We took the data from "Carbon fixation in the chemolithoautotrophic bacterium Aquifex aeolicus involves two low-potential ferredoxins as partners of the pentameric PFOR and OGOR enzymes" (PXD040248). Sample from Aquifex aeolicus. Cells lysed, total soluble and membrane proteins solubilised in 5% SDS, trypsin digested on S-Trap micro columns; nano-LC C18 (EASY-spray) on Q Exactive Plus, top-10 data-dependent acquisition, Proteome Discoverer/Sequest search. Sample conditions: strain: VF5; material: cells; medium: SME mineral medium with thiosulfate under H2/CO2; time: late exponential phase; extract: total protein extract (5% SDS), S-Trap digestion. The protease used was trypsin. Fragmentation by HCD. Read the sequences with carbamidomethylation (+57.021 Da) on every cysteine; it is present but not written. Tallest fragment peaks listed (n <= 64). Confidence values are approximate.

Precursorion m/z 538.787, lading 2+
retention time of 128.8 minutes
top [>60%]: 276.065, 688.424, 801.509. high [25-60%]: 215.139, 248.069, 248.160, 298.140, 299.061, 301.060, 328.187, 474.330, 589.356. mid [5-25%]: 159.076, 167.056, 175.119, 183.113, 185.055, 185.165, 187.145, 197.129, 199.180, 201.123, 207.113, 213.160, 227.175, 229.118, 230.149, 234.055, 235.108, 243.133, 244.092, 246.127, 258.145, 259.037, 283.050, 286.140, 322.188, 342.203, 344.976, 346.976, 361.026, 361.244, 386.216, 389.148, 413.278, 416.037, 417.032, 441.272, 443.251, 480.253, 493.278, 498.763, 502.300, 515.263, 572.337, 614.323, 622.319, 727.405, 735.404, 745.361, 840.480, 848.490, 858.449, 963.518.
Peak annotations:
ion	m/z
y6	688.424
y7	801.509
b2	276.065
y5	589.356
y2	248.160
int. LVD	328.187
a2	248.069
y4	474.330
int. LVDL	441.272
b3	389.148
y3	361.244
int. DLL	342.203
y2-H2O	230.149
int. DLLT	443.251
Likeliest peptide: DCLVDLLTK 0.99
Mods: only the fixed ones | Chemical formula: C46H81N11O16S | Intensity explained: 45% | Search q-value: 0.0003 | Protein match: Periplasmic serine protease (aq_814, O66996) | Specificity: one end was not made by the enzyme